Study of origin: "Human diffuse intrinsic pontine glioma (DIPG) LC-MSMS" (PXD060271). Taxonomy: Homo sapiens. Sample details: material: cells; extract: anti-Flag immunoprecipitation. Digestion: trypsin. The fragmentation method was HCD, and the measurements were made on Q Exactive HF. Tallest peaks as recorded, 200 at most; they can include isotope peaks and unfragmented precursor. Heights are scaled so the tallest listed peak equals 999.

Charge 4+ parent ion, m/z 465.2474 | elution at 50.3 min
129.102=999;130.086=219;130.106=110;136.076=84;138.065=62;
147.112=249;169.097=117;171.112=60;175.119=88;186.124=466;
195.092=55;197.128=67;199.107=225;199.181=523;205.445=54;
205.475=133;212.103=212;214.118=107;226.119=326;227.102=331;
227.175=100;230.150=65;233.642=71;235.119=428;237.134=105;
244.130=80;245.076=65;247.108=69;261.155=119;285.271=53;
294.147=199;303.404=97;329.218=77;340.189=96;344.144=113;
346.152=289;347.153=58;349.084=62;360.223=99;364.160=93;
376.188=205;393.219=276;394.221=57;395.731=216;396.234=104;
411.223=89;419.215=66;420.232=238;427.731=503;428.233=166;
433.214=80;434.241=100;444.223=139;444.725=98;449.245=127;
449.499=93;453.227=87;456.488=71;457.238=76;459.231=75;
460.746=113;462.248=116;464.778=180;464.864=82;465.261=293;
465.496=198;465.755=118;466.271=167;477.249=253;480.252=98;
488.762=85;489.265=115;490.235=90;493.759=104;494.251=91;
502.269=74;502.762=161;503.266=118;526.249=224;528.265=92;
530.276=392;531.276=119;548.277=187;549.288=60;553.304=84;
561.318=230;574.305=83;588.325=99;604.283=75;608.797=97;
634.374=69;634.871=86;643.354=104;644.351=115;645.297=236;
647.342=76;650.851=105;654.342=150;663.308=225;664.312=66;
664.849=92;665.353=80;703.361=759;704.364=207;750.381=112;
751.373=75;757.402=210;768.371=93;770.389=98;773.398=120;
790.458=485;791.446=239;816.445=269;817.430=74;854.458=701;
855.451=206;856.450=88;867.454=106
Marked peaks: 147.112 y1, 294.147 y2, 393.219 y3, 530.276 y4, 643.354 y5, 757.402 y6, 854.458 y7, 427.731 y7++, 574.305 y15+++, 235.119 b2, 364.160 b3, 477.249 b4, 548.277 b5, 663.308 b6, 453.227 b8++, 502.762 b9++, 664.849 b12++, 129.102 y1-H2O, 130.086 y1-NH3, 230.150 y2-CH4SO, 329.218 y3-CH4SO, 376.188 y3-NH3, 790.458 y7-CH4SO, 395.731 y7-CH4SO++, 419.215 y7-NH3++, 647.342 y11-NH3++, 346.152 b3-H2O, 459.231 b4-H2O, 645.297 b6-H2O, 773.398 b7-H2O, 444.223 b8-H2O++, 493.759 b9-H2O++, 494.251 b9-NH3++, 449.245 parent-CH4SO++++, 460.746 parent-H2O++++, 340.189 int. PEL, 411.223 int. PELA, 457.238 int. DKNV, 462.248 int. PNLH, 526.249 int. PELAD, 654.342 int. PELADK, 130.106 y1-H2O 13C, 347.153 b3-H2O 13C, 394.221 y3 13C, 396.234 y7-CH4SO++ 13C, 428.233 y7++ 13C, 444.725 b8-H2O++ 13C, 449.499 parent-CH4SO++++ 13C, 503.266 b9++ 13C, 531.276 y4 13C, 664.312 b6 13C, 665.353 b12++ 13C
Putative IDs:
* HPELADKNVPNLHVM[Oxidation]K (very strong, 99%)
Modified residues: oxidation on M15; Monoisotopic mass: 1856.9567 Da; Backbone bonds with an ion: 14 of 15; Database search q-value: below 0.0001; Observed mass: 1856.960 Da; Residues whose order the peaks leave open: K7-N8